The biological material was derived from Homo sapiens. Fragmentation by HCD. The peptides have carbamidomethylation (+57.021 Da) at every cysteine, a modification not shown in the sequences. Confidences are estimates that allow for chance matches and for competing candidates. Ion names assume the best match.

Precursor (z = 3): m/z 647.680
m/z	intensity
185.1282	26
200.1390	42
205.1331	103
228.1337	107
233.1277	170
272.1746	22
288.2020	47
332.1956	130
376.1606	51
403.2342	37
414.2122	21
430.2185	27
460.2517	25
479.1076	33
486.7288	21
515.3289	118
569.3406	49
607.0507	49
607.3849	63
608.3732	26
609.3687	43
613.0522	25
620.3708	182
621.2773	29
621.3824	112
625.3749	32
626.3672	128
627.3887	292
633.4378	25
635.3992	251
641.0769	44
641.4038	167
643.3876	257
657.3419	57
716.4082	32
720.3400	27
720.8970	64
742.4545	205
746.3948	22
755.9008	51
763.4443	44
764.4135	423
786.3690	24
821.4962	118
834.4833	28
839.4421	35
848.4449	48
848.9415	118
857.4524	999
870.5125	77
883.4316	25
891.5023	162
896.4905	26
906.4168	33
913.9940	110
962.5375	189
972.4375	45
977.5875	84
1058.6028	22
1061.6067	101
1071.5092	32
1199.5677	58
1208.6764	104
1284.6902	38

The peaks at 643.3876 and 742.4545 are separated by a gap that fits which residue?
Gap of 99.0669 observed, consistent with residue mass 99.0684 for valine (V).

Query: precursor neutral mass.
That works out to 1940.018 Da: (m/z − 1.00728) × 3.

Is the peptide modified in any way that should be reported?
Yes. On the peptide: carbamylation on the N-terminus.

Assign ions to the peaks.
y_2+ +LR 288.2020; y_4+ +NI 515.3289; y_5+ +Q 643.3876; y_6+ +V 742.4545; y_7+ +Q 870.5125; y_11+ 1284.6902; y_12++ +R 720.8970; y_13++ +S 764.4135; y_14++ +W 857.4524; y_15++ +I 913.9940; b_2+ +(+43.01)-AI 228.1337; b_3+ +W 414.2122; b_5+ +SR 657.3419; b_7+ +PE 883.4316; b_9+ +ST 1071.5092; b_10+ +Q 1199.5677; y_13-NH3++ 755.9008; y_14-H2O++ 848.4449; y_14-NH3++ 848.9415; a_2+ 200.1390; int. WSR 430.2185

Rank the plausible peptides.
* (+43.01)-AIWSRPESTQVQNILR - confident, 99%

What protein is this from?
Geranylgeranyl pyrophosphate synthase (GGPS1, O95749), residues 220 to 235.

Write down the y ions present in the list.
y2, y4, y5, y6, y7, y11, y12, y13, y14 and y15.

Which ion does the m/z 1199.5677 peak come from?
The peak at m/z 1199.5677 is the ion b_10+, which here means the first 10 residues (AIWSRPESTQ), charge 1+.